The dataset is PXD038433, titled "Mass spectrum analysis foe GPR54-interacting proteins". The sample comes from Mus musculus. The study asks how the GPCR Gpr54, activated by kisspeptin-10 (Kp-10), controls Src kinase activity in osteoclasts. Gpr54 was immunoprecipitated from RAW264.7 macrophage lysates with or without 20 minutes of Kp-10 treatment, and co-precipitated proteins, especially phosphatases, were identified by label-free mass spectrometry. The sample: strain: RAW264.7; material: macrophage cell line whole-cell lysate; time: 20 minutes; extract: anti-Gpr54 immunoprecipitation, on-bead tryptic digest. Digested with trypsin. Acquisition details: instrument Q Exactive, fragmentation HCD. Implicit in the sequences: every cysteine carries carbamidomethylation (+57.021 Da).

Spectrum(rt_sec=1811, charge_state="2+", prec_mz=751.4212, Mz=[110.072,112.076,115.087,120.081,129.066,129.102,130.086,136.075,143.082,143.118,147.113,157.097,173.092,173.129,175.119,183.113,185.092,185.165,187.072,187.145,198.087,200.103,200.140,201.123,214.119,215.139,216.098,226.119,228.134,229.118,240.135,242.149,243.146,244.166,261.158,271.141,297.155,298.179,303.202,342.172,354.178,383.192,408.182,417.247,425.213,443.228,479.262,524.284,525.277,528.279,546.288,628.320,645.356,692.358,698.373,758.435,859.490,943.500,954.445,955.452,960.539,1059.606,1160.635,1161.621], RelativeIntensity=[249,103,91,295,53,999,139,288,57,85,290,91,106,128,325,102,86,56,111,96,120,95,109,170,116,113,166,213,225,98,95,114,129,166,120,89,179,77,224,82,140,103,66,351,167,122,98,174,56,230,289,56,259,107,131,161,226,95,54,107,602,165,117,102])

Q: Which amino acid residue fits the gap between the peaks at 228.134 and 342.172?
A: Taking the difference yields 114.038, in agreement with asparagine (N), residue mass 114.043.

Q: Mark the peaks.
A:
b2 129.066
y1-H2O 129.102
y1-NH3 130.086
y1 147.113
internal-GV 157.097
internal-TV-CO 173.129
internal-TV-H2O 183.113
internal-TL-CO 187.145
internal-NT-H2O 198.087
a3 200.140
internal-TV 201.123
internal-VN 214.119
internal-TL 215.139
internal-NT 216.098
b3 228.134
internal-VE 229.118
internal-NK(+27.99)-CO 243.146
internal-NK(+27.99) 271.141
y2 303.202
b4 342.172
y3 417.247
b5-H2O 425.213
b5 443.228
b6-H2O 524.284
y4-H2O 528.279
y4 546.288
y5 645.356
y6 758.435
y7 859.490
y8-NH3 943.500
y8 960.539
y9 1059.606

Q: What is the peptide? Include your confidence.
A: {"AGVNTVTTLVENK(+27.99)K": "90%"}

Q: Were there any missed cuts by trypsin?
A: No missed sites.

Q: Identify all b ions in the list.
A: b2, b3, b4 and b5.